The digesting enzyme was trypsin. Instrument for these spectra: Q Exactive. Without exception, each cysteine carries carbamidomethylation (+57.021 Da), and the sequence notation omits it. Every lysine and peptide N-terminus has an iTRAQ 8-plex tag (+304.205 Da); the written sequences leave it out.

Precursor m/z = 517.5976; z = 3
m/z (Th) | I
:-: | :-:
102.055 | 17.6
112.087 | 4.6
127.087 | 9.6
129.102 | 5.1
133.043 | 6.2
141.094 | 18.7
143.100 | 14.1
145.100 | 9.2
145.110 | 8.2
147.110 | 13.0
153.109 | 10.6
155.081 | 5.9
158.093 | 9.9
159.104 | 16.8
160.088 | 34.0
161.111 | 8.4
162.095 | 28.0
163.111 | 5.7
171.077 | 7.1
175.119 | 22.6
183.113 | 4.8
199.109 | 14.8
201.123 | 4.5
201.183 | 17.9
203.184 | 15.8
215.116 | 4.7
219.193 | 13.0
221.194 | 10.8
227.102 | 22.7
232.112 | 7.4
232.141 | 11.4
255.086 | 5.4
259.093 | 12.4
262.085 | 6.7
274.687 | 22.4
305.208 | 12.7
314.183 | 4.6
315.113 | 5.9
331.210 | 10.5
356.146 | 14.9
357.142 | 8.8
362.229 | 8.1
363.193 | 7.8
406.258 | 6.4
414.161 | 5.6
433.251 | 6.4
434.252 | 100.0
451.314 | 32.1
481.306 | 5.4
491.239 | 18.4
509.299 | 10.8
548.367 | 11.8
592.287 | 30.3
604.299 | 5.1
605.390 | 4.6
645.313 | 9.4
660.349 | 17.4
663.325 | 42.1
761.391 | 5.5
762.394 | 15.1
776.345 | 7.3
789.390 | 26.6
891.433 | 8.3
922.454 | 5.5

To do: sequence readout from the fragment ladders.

In neutral form, the 3+ precursor at m/z 517.5976 has a mass of 1549.771 Da.

y ladder, read from the C-terminal end, beginning with water plus a proton (19.018):
y1 175.119: +156.101 = R
y2 232.141: +57.022 = G
y3 331.210: +99.069 = V
y4 491.239: +160.029 = C(+57.02)
y5 592.287: +101.048 = T
y6 663.325: +71.038 = A
y7 762.394: +99.069 = V
y8 891.433: +129.039 = E
The gap from the last y ion to the whole peptide (MH+) is 659.35, which corresponds to an open gap

The b series goes from the N-terminus, and its starting value is a proton (1.007):
b1 434.252: +433.245 = E with the terminal +304.21
b3 660.349: +226.097 = a gap consistent with E + P
b4 789.390: +129.041 = E

These singly charged ions give only part of the sequence: E[226.097]EVATCVGR.

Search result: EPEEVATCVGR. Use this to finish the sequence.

PE weighs 226.095, for the gap of 226.097.
Whole peptide: calculated 1549.771 Da, measured 1549.771.

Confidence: 99%
Annotated peaks: 175.119 = y1, 232.141 = y2, 331.210 = y3, 491.239 = y4, 592.287 = y5, 663.325 = y6, 762.394 = y7, 891.433 = y8, 434.252 = b1, 660.349 = b3, 789.390 = b4, 158.093 = y1-17, 215.116 = y2-17, 314.183 = y3-17, 645.313 = y6-18, 406.258 = a1, 356.146 = internal PEE, 102.055 = Imm-E, 112.087 = Imm-R-17, 133.043 = Imm-C(cam)